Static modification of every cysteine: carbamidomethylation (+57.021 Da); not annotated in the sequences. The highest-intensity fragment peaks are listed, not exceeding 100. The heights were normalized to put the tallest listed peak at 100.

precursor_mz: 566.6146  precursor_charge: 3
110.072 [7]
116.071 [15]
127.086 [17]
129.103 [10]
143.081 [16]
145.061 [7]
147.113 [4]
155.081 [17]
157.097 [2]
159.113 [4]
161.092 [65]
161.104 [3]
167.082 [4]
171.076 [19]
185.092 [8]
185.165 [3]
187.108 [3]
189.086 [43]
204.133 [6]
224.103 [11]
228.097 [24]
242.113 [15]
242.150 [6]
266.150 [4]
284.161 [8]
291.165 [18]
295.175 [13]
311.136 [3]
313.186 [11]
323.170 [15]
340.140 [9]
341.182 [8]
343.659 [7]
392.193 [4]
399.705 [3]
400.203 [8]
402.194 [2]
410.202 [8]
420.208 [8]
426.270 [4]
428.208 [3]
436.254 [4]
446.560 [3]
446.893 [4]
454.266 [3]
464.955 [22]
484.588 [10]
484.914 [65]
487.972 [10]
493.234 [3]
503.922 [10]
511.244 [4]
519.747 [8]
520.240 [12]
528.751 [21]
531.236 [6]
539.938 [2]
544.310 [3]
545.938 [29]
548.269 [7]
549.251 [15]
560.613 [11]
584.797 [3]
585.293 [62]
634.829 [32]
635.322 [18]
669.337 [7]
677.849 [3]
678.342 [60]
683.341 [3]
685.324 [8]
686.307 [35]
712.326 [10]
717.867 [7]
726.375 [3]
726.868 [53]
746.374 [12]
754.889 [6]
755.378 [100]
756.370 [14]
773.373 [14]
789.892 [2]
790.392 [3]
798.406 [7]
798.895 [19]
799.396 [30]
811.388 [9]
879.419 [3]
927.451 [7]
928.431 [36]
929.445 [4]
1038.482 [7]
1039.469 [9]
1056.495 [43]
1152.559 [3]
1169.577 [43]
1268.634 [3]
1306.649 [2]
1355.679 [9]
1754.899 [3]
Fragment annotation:
y1 +K	147.113
y2 +G	204.133
y3 +S	291.165
y4 +E	420.208
y5 +Q[+0.9840]	549.251
y6 +H	686.307
y6++	343.659
y7 +I	799.396
y7++	400.203
y8 +E	928.431
y9 +Q	1056.495
y9++	528.751
y10 +I	1169.577
y10++	585.293
y11 +V	1268.634
y11++	634.829
y12 +S	1355.679
y12++	678.342
y13++ +P	726.868
y13+++	484.914
y14++ +G	755.378
y14+++	503.922
y15++ +S	798.895
b2 +TS	189.086
y1-H2O	129.103
y2-NH3	187.108
y4-H2O	402.194
y5-H2O	531.236
y9-H2O	1038.482
y9-NH3	1039.469
y9-H2O++	519.747
y9-NH3++	520.240
y10-NH3	1152.559
y12-H2O++	669.337
y13-H2O++	717.867
y14-H2O++	746.374
y15-H2O++	789.892
b2-H2O	171.076
b3-H2O	228.097
a2	161.092
parent-H2O+++	560.613
int. GP-CO	127.086
int. SG	145.061
int. GP	155.081
int. PS-CO	157.097
int. PS-H2O	167.082
int. PS	185.092
int. SGP-H2O	224.103
int. SGP	242.113
int. IQ	242.150
int. PSV-H2O	266.150
int. PSV	284.161
int. GPSV	341.182
imm(H)	110.072
y15-H2O++ M+1	790.392
Call: TSGPSVIQEIHQ[+0.9840]ESGK (confidence 0.99)
Modifications: deamidation on Q12 | Elemental formula: C71H116N20O28 | Calculated mass: 1696.8268 Da | Mass error: -2.8 ppm | Explained intensity: 76% | Cleavages seen: 15 of 15 | Taxon: Homo sapiens | Residues whose order the peaks leave open: none

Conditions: The specimen is from Homo sapiens. Protease used: trypsin. Ions fragmented via HCD.